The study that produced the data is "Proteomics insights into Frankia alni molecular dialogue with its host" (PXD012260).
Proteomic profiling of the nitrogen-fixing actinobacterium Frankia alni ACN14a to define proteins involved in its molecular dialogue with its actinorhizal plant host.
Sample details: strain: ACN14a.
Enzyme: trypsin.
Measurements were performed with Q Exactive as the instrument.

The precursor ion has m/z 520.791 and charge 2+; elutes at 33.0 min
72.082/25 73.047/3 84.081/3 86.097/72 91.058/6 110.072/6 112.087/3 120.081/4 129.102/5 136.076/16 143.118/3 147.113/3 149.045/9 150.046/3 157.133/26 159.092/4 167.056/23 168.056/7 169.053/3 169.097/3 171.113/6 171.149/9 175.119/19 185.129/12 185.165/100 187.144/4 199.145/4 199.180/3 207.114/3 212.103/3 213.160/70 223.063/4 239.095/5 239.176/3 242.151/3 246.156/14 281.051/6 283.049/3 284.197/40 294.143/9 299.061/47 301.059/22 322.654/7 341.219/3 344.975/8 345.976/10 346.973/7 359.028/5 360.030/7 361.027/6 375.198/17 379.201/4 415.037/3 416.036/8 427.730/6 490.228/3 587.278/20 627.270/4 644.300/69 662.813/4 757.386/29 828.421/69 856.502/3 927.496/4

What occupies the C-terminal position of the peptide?
It is arginine (R).

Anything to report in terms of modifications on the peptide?
No modification to report.

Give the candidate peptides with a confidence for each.
- LVALGPDEAR (0.99)

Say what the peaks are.
a2	185.165
imm L/I	86.097
b2	213.160
y6	644.300
y8	828.421
b3	284.197
y7	757.386
int(AL-CO)	157.133
imm V	72.082
y5	587.278
y1	175.119
y3	375.198
y2	246.156
int(AL)	185.129
y5 2+	294.143
y6 2+	322.654
int(VA)	171.113
y9	927.496
y6-NH3	627.270
imm R-NH3	112.087
int(ALG)	242.151
int(VA-CO)	143.118
y4	490.228
int(VALG)	341.219

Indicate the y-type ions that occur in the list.
y1, y2, y3, y4, y5, y6, y7, y8 and y9.

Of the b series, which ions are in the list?
b2 and b3.

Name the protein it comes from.
NmrA-like domain-containing protein (FRAAL5520, Q0REF7), residues 233 to 242.

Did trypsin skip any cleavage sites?
Count: 0.